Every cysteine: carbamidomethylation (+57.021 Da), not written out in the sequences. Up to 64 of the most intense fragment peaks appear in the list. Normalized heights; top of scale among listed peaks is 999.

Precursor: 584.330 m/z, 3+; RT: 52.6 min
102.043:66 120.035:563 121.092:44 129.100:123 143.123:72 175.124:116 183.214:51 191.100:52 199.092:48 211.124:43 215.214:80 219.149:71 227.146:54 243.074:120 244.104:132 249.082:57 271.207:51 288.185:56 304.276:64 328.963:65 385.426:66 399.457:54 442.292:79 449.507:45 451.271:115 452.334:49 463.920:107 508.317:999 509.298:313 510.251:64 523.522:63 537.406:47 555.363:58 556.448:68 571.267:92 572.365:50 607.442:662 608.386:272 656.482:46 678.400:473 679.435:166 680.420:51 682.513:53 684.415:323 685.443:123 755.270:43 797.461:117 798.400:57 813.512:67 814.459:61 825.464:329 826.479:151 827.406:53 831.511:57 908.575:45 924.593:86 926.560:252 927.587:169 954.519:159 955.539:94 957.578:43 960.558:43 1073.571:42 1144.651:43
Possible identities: {"LEKAEILEFAVGYLR": "strong"}
Formula: C82H131N19O23
Calculated mass: 1749.9665 Da
Matched intensity: 15%
Cleavages seen: 5 of 14
Precursor neutral mass: 1749.968 Da
Stretches of unproven order: L1-L7, V11-G12, Y13-R15
Fragment assignments:
102.043 66 n/a
120.035 563 n/a
121.092 44 n/a
129.100 123 n/a
143.123 72 n/a
175.124 116 n/a
183.214 51 n/a
191.100 52 n/a
199.092 48 n/a
211.124 43 n/a
215.214 80 n/a
219.149 71 n/a
227.146 54 n/a
243.074 120 n/a
244.104 132 n/a
249.082 57 n/a
271.207 51 n/a
288.185 56 n/a
304.276 64 n/a
328.963 65 n/a
385.426 66 n/a
399.457 54 n/a
442.292 79 n/a
449.507 45 n/a
451.271 115 y3
452.334 49 n/a
463.920 107 n/a
508.317 999 n/a
509.298 313 n/a
510.251 64 n/a
523.522 63 n/a
537.406 47 n/a
555.363 58 n/a
556.448 68 n/a
571.267 92 n/a
572.365 50 n/a
607.442 662 n/a
608.386 272 n/a
656.482 46 n/a
678.400 473 y6
679.435 166 n/a
680.420 51 n/a
682.513 53 n/a
684.415 323 n/a
685.443 123 n/a
755.270 43 n/a
797.461 117 b7
798.400 57 n/a
813.512 67 n/a
814.459 61 n/a
825.464 329 y7
826.479 151 n/a
827.406 53 n/a
831.511 57 n/a
908.575 45 n/a
924.593 86 n/a
926.560 252 n/a
927.587 169 n/a
954.519 159 y8
955.539 94 n/a
957.578 43 n/a
960.558 43 n/a
1073.571 42 b9
1144.651 43 b10

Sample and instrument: Recorded for this sample: run type: standard. These are HCD spectra. Origin: chemical peptide synthesis.